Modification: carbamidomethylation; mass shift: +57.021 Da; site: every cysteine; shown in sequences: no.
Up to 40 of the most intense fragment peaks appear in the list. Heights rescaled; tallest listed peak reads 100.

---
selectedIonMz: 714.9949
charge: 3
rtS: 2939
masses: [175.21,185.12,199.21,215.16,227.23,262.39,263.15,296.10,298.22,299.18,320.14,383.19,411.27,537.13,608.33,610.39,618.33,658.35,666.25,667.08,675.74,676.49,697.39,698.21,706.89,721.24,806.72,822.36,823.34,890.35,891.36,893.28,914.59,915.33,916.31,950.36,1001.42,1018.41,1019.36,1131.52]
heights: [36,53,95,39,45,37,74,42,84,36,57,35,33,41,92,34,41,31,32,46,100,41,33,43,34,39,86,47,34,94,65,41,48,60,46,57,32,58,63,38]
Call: LISTEDACACEATLAFQDK 99%
PTMs: only the fixed ones; Formula: C89H143N23O34S2; Monoisotopic mass: 2141.9609 Da; Error: +0.9 ppm; Bonds covered: 8 of 18; Measured neutral mass: 2141.963 Da
Fragment ions:
537.13,y4
608.33,y5
721.24,y6
822.36,y7
893.28,y8
915.33,y16^2+
227.23,b2
890.35,b8
199.21,a2
891.36,b8 isotope

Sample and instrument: Derived from Sus scrofa domesticus. Explants homogenized in Tris with inhibitors, reduced with DTT, alkylated with iodoacetamide, GuHCl resuspension, trypsin digestion, C18 SPE; nanoLC on 50 cm EASY-Spray C18, 60 min gradient, Orbitrap Fusion Lumos DDA with CID ion-trap MS2. Conditions of this sample: material: articular cartilage explant; medium: SILAC DMEM with 10% dialyzed FBS, heavy arginine and lysine. Protease for the digest: trypsin. Run on Orbitrap Fusion Lumos, fragmented with HCD. Fragments were measured at unit resolution, so match them within 0.5 m/z.